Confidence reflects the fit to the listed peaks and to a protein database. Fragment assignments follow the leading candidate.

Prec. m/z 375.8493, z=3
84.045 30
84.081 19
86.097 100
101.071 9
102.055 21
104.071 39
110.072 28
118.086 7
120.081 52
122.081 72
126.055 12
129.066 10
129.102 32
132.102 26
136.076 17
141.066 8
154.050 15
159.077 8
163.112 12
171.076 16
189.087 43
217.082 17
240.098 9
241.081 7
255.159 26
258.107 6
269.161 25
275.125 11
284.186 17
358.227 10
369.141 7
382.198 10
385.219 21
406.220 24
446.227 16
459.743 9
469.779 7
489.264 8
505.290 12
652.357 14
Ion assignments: 86.10 is immonium L/I, 120.08 is immonium F, 189.09 is a(2), 84.05 is immonium E-H2O, 110.07 is immonium H, 132.10 is y(1), 269.16 is y(2), 406.22 is y(3), 102.06 is immonium E, 217.08 is b(2), 446.23 is y(7)-H2O^2, 652.36 is y(5), 505.29 is y(4), 275.13 is internal-HH, 382.20 is y(6)-NH3^2, 240.10 is internal-EQ-H2O, 101.07 is immonium Q, 258.11 is internal-EQ
Candidate sequences:
#1 SEEQFVHHI 0.99
Elemental formula: C50H72N14O16
Mass error: +0.9 ppm
Explained intensity: 54%
Bond coverage: 6 of 8
Residues the ladder does not order: S1-E2, E3-Q4

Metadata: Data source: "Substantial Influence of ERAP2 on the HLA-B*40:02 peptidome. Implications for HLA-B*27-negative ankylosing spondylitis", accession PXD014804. The biological material was derived from Homo sapiens. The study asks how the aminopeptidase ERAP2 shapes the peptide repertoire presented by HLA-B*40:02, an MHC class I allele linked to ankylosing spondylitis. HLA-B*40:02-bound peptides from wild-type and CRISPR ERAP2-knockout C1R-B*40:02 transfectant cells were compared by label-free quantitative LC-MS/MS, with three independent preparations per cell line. The sample: strain: HMy2.C1R transfected with HLA-B*40:02; material: B lymphoblastoid cells; extract: HLA class I-bound peptides (W6/32 immunoaffinity, acid elution). Measurement was carried out with no protease digestion. Spectra were recorded on Q Exactive using HCD fragmentation.